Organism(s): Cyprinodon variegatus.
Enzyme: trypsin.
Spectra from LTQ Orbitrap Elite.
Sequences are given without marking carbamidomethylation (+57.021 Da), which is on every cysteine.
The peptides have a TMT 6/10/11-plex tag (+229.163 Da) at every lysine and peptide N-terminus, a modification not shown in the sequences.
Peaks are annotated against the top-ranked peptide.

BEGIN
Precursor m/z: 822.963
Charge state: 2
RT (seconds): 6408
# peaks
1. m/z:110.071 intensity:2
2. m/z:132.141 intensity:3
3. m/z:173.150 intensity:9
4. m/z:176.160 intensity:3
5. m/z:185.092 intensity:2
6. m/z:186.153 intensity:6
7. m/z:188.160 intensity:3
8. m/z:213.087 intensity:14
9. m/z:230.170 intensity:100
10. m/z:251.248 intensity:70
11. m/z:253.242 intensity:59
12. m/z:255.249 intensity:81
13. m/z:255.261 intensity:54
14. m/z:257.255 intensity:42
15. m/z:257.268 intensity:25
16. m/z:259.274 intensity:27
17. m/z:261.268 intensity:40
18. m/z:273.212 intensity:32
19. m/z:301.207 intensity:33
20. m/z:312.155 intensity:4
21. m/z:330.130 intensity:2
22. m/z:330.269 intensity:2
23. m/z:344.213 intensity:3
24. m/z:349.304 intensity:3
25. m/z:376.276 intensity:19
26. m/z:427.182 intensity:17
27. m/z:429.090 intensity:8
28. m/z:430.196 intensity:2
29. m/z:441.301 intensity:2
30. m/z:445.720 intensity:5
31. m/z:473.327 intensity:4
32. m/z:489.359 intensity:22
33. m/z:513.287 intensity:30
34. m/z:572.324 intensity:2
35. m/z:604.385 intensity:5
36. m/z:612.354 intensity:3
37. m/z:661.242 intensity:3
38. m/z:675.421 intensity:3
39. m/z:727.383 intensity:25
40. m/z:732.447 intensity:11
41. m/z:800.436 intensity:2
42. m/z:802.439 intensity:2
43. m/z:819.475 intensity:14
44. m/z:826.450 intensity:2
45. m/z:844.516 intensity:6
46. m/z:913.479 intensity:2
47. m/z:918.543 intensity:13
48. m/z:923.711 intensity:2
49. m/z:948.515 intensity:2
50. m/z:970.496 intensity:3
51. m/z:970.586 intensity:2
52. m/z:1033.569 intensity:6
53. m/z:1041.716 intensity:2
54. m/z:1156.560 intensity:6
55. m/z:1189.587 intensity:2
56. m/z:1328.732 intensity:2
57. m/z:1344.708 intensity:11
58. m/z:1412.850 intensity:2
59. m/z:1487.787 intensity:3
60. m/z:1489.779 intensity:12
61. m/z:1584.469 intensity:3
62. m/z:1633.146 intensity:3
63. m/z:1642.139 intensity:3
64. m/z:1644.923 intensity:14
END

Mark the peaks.
230.170 (tag ion), 273.212 (a1), 301.207 (b1), 312.155 (internal-PDV), 330.130 (internal-DVD), 376.276 (y1), 427.182 (internal-PDVD), 489.359 (y2), 513.287 (b3), 604.385 (y3), 612.354 (b4), 675.421 (y4), 727.383 (b5), 732.447 (y5), 802.439 (y6-NH3), 819.475 (y6), 826.450 (b6), 913.479 (b7), 918.543 (y7), 970.496 (b8), 1033.569 (y8), 1156.560 (b10), 1344.708 (y11), 1644.923 (prec)

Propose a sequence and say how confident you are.
APDVDVSGADLK - 0.99

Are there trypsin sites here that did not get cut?
No site was missed.

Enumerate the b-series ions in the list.
b1, b3, b4, b5, b6, b7, b8 and b10.

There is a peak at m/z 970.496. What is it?
At m/z 970.496: b8, corresponding to the first 8 residues (APDVDVSG), charge 1+.

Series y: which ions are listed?
y1, y2, y3, y4, y5, y6, y7, y8 and y11.